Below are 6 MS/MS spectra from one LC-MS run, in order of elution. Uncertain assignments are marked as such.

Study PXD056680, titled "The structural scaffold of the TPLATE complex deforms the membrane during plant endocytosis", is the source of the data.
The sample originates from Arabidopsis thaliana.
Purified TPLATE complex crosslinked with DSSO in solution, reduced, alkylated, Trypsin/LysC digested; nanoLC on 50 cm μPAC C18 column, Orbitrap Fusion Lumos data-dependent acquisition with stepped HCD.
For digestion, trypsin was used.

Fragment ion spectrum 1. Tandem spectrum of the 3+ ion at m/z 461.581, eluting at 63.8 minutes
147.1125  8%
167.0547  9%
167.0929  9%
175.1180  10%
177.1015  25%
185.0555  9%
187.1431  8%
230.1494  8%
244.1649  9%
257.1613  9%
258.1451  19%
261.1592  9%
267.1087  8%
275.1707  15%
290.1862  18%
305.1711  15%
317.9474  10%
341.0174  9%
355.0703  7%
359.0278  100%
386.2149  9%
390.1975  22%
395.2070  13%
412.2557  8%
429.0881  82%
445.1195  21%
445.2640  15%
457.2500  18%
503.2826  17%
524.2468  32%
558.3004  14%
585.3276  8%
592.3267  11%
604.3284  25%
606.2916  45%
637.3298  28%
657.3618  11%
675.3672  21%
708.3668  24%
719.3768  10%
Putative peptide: SIH(+57.02)ELAATLDQK (uncertain) / (+57.02)-SIHELAATLDQK (outside chance)
Peak annotations, taking the likeliest candidate:
m/z 147.1125: y1
m/z 275.1707: y2
m/z 390.1975: y3
m/z 503.2826: y4
m/z 604.3284: y5
m/z 675.3672: y6
m/z 395.2070: b3
m/z 524.2468: b4
m/z 637.3298: b5
m/z 708.3668: b6
m/z 257.1613: y2-H2O
m/z 258.1451: y2-NH3
m/z 657.3618: y6-H2O

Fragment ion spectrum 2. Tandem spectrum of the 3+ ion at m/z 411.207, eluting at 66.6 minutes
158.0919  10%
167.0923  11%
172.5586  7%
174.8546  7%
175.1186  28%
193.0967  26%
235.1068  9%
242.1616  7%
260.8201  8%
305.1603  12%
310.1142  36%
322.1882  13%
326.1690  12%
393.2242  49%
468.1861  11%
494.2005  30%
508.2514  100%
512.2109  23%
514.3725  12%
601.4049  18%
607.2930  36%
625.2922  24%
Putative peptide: (+57.02)-DHTTLVDAFR (uncertain) / DH(+57.02)TTLVDAFR (outside chance)
Peak annotations, taking the likeliest candidate:
m/z 175.1186: y1
m/z 322.1882: y2
m/z 393.2242: y3
m/z 508.2514: y4
m/z 310.1142: b2
m/z 512.2109: b4
m/z 625.2922: b5
m/z 158.0919: y1-NH3
m/z 305.1603: y2-NH3
m/z 494.2005: b4-H2O

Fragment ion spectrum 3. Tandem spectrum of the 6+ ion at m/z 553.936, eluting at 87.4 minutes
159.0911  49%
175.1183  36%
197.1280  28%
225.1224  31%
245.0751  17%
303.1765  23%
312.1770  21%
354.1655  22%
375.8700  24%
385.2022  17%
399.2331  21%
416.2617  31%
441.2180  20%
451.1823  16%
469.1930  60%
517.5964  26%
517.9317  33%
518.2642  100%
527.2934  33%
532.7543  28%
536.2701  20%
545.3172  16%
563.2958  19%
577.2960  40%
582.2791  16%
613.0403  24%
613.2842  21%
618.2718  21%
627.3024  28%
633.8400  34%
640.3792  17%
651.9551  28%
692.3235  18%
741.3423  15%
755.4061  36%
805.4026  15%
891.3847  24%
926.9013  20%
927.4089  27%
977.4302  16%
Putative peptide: IQVH(+57.02)PTHPWLVTADDSDHVSVWNWEHR (outside chance) / IQVHPTH(+57.02)PWLVTADDSDHVSVWNWEHR (outside chance)
Peak annotations, taking the likeliest candidate:
m/z 175.1183: y1
m/z 312.1770: y2
m/z 441.2180: y3
m/z 627.3024: y4
m/z 741.3423: y5
m/z 927.4089: y6
m/z 891.3847: y14^2
m/z 926.9013: y15^2
m/z 618.2718: y15^3
m/z 977.4302: y16^2
m/z 651.9551: y16^3
m/z 577.2960: b9^2
m/z 385.2022: b9^3
m/z 633.8400: b10^2
m/z 225.1224: b2-NH3
m/z 518.2642: b4-NH3
m/z 159.0911: imm W

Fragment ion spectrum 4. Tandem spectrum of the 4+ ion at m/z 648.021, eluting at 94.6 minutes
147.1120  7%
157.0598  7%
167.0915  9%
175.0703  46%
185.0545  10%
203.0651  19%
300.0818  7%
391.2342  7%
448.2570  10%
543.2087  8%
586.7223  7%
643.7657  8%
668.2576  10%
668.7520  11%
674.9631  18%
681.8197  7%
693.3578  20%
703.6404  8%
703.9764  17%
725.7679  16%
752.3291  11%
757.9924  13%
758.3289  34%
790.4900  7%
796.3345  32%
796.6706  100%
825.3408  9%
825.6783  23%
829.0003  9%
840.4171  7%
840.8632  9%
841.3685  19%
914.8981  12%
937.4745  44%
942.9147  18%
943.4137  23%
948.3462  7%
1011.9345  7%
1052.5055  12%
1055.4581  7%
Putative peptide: DSDYSHGFGFDDH(+57.02)DPFGSTGPFK (uncertain) / DSDYSHGFGFDD(+57.02)HDPFGSTGPFK (outside chance) / DSDYSHGFGFD(+57.02)DHDPFGSTGPFK (outside chance)
Peak annotations, taking the likeliest candidate:
m/z 147.1120: y1
m/z 391.2342: y3
m/z 448.2570: y4
m/z 693.3578: y7
m/z 840.4171: y8
m/z 937.4745: y9
m/z 1052.5055: y10
m/z 840.8632: y15^2
m/z 942.9147: y17^2
m/z 703.6404: y19^3
m/z 757.9924: y20^3
m/z 796.3345: y21^3
m/z 825.3408: y22^3
m/z 203.0651: b2
m/z 185.0545: b2-H2O
m/z 300.0818: b3-H2O
m/z 948.3462: b9-H2O
m/z 175.0703: a2
m/z 643.7657: precursor-NH3^4
m/z 703.9764: y19^3 M+1
m/z 758.3289: y20^3 M+1
m/z 825.6783: y22^3 M+1
m/z 841.3685: y15^2 M+1
m/z 943.4137: y17^2 M+1

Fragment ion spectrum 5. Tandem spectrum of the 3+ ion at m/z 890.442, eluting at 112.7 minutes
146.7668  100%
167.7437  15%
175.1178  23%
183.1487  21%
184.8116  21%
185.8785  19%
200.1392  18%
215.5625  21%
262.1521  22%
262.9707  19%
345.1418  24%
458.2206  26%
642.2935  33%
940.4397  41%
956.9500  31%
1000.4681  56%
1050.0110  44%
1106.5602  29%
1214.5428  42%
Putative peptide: SGEALLVSGGSDGLLVLWSADHGADSR (probable)
Molecular formula: C114H181N33O41
Specificity: one end was not made by the enzyme
Peak annotations:
m/z 175.1178: y1
m/z 262.1521: y2
m/z 642.2935: y6
m/z 1214.5428: y11
m/z 956.9500: y19^2
m/z 1000.4681: y20^2
m/z 1050.0110: y21^2
m/z 1106.5602: y22^2
m/z 345.1418: b4
m/z 458.2206: b5

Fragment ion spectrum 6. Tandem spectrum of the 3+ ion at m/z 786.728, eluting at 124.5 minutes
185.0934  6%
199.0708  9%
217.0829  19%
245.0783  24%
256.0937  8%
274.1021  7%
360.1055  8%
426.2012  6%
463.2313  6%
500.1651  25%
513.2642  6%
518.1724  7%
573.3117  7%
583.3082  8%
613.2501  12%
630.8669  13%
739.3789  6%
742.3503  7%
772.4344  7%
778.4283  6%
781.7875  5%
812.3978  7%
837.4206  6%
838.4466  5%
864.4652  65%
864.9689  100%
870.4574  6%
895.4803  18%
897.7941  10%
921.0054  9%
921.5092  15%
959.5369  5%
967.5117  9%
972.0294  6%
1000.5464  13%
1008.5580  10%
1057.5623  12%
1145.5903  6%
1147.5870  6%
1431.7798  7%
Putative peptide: N(+0.98)EDGTIPSIVADHIGVYLGC(+57.02)VK (probable)
Molecular formula: C103H164N26O35S
Peak annotations:
m/z 463.2313: y4
m/z 739.3789: y6
m/z 838.4466: y7
m/z 895.4803: y8
m/z 1008.5580: y9
m/z 573.3117: y10^2
m/z 864.4652: y16^2
m/z 921.0054: y17^2
m/z 1057.5623: y20^2
m/z 245.0783: b2
m/z 360.1055: b3
m/z 518.1724: b5
m/z 500.1651: b5-H2O
m/z 613.2501: b6-H2O
m/z 217.0829: a2
m/z 185.0934: PS internal
m/z 256.0937: DGT-H2O internal
m/z 274.1021: DGT internal
m/z 583.3082: PSIVAD internal
m/z 864.9689: y16^2 M+1
m/z 921.5092: y17^2 M+1